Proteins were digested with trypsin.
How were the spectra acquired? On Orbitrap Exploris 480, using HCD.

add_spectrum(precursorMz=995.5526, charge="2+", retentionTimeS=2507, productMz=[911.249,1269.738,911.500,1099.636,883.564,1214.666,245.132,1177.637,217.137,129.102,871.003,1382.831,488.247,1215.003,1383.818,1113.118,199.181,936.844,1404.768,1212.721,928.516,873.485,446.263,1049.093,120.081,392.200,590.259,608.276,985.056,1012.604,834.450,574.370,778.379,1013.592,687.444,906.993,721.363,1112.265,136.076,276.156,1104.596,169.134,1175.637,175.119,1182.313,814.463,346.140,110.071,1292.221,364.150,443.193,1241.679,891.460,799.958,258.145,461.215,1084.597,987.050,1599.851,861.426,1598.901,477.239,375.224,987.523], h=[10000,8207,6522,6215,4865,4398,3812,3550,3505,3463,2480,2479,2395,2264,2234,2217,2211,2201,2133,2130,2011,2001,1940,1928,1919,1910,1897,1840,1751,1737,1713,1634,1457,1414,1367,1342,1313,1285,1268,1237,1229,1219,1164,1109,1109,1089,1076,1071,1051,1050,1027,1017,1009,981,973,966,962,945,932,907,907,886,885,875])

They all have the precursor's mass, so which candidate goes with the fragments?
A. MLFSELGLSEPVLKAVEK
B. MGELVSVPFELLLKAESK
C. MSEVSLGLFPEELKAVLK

MLFSELGLSEPVLKAVEK, labeled A.

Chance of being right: 99%
Assignments:
1269.74,y12
1099.64,y10
883.56,y8
245.13,b2
217.14,a2
129.10,y1-H2O
1382.83,y13
1212.72,y11
873.49,y16^2+
446.26,y4
120.08,immonium F
392.20,b3
590.26,b5-H2O
608.28,b5
1012.60,y9
778.38,b7
687.44,y6
721.36,b6
276.16,y2
346.14,int FSE-H2O
364.15,int FSE
891.46,b8
799.96,y15^2+
258.15,y2-H2O
461.22,b4-H2O
987.05,p-NH3^2+
1598.90,y15
375.22,y3